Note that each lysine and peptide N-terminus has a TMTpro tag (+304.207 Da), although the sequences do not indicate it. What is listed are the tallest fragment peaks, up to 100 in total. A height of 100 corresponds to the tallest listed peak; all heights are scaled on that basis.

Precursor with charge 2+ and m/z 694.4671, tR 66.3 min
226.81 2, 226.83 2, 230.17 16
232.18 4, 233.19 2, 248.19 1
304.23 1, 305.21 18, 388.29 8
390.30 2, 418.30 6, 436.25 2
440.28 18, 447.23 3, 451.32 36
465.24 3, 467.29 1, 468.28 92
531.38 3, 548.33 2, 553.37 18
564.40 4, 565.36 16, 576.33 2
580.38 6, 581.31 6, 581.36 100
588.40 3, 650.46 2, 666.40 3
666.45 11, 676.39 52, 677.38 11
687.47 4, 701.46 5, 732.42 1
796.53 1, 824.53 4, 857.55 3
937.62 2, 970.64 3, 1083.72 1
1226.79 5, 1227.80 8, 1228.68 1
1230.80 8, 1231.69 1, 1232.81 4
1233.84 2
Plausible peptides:
1) LIGVHLK	fairly confident
Modifications: only the fixed ones; Chemical formula: C53[13C]14H116N12[15N]4O14; Error: -0.8 ppm; Matched intensity: 18%; Bonds covered: 6 of 6; Protein match: Aconitate hydratase A (leuC, Q6MJJ3); Neutral mass: 1386.920 Da
Identified fragments:
305.21	intact tag
390.30	a1
418.30	b1
451.32	y1
531.38	b2
564.40	y2
588.40	b3
687.47	b4
701.46	y3
796.53	a5
824.53	b5
857.55	y5
937.62	b6
970.64	y6

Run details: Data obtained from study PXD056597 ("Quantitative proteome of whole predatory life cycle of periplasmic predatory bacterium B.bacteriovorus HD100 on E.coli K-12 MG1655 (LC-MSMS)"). The sample originates from Bdellovibrio bacteriovorus HD100. Conditions of this sample: strain: HD100 and K-12 MG1655; material: cell pellet; genotype: wild type; medium: Ca/HEPES buffer. The proteins had been digested by trypsin. The measurements were made on Orbitrap Fusion Lumos.